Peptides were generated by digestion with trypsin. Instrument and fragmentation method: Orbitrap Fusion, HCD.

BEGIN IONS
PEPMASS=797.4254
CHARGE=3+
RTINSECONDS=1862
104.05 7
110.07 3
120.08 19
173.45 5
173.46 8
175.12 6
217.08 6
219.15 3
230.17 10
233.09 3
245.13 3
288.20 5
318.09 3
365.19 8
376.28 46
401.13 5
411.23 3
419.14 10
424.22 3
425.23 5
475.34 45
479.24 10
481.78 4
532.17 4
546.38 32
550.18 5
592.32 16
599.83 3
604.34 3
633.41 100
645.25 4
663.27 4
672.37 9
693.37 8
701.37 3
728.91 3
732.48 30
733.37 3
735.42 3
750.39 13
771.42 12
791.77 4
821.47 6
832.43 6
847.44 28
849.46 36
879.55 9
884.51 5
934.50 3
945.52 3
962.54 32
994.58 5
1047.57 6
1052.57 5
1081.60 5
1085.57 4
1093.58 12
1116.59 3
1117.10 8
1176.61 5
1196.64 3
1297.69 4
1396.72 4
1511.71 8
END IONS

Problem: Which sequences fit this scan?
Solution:
1) NLHNITGVLMTDSDFVSAVK[+229.1629]: 0.99

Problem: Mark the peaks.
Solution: 104.05 is imm. M, 110.07 is imm. H, 120.08 is imm. F, 217.08 is TD internal, 230.17 is tag ion, 233.09 is MT internal, 245.13 is LM internal, 318.09 is DSD internal, 365.19 is b3, 376.28 is y1, 419.14 is TDSD internal, 425.23 is b8++, 475.34 is y2, 479.24 is b4, 481.78 is b9++, 546.38 is y3, 592.32 is b5, 633.41 is y4, 693.37 is b6, 732.48 is y5, 750.39 is b7, 821.47 is a8, 832.43 is b8-NH3, 849.46 is b8, 879.55 is y6, 945.52 is b9-NH3, 962.54 is b9, 994.58 is y7, 1081.60 is y8, 1093.58 is b10, 1196.64 is y9, 1297.69 is y10, 1511.71 is b14

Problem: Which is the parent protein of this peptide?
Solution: A-kinase anchor protein 4 (AKAP4, Q5JQC9), residues 389 to 408.

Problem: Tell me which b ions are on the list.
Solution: b3, b4, b5, b6, b7, b8, b9, b10 and b14.

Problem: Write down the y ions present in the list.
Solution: y1, y2, y3, y4, y5, y6, y7, y8, y9 and y10.